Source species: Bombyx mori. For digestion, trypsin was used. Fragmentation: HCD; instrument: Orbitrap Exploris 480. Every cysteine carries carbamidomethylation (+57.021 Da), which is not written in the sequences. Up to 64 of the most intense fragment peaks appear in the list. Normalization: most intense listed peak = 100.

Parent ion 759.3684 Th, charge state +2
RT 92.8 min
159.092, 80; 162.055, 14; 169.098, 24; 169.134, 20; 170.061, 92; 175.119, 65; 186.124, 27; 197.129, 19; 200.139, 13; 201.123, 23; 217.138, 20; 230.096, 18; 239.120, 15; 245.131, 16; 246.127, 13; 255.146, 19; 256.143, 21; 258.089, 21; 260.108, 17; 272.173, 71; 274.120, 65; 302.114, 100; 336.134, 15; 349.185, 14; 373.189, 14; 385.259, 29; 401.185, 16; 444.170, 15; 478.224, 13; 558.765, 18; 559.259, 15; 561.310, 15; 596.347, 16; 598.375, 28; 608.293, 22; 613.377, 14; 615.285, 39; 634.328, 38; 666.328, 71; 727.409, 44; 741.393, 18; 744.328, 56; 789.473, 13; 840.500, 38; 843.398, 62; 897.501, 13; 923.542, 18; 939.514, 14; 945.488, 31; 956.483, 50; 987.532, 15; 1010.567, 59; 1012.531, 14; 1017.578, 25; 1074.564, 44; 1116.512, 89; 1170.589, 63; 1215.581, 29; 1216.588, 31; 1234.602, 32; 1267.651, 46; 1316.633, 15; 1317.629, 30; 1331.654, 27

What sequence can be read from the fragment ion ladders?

From precursor m/z 759.3684 and charge 2+, the neutral mass comes to 1516.722 Da.

Series: y; read from: C-terminus; start: water plus a proton (19.018):
y1 175.119: +156.101 = R
y2 272.173: +97.054 = P
y3 385.259: +113.086 = L/I
y5 598.375: +213.116 = a gap, perhaps G + R, or N + V
y6 727.409: +129.034 = E
y7 840.500: +113.091 = L/I
y8 987.532: +147.032 = M(+15.99)
y9 1074.564: +87.032 = S
y10 1234.602: +160.038 = C(+57.02)
y11 1331.654: +97.052 = P
The last y ion falls 186.08 short of MH+, which corresponds to W

The steps fix WPCSM[Oxidation]LE<213.116>LPR, where a mass stands for residues that they leave open. L = Leu or Ile.

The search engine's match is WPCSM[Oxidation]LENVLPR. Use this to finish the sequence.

The gap of 213.116 is NV, calculated 213.111.
Peptide mass: 1516.717 Da (calculated).

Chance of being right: 0.99
Ions assigned: 159.092 [imm W] | 666.328 [y11²⁺] | 272.173 [y2] | 175.119 [y1] | 1010.567 [y9-CH4SO] | 1267.651 [y11-CH4SO] | 727.409 [y6] | 1074.564 [y9] | 840.500 [y7] | 634.328 [y11-CH4SO²⁺] | 1234.602 [y10] | 1216.588 [y10-H2O] | 385.259 [y3] | 598.375 [y5] | 1331.654 [y11] | 256.143 [a2] | 255.146 [y2-NH3] | 444.170 [b3] | 987.532 [y8]